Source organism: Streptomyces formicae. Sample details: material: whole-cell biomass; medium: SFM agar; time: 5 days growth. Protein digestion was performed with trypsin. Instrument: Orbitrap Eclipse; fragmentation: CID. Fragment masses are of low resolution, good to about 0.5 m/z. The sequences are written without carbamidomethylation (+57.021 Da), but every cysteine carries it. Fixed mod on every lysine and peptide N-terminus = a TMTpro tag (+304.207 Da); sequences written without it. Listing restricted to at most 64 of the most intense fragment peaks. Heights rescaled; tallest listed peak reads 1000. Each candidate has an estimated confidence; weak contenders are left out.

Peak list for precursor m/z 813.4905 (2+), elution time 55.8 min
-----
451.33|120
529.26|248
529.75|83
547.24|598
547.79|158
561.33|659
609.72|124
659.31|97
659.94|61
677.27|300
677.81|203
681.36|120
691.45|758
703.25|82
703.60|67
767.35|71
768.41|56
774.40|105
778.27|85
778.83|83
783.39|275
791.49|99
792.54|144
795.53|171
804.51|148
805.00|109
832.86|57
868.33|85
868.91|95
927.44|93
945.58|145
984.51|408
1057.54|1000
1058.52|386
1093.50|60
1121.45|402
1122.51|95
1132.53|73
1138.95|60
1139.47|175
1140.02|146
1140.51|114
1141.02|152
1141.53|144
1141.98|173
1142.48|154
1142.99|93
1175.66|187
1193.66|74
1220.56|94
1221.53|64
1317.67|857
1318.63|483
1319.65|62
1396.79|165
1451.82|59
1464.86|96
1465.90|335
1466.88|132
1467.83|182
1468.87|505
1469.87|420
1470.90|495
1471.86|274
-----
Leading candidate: IRIEETEK, 80% / other, 20%
Fragment annotation:
* 451.33 = y1
* 659.31 = a3
* 681.36 = y3
* 792.54 = y4-18
* 804.51 = prec-18^2
* 927.44 = b5-18
* 945.58 = b5
* 1175.66 = b7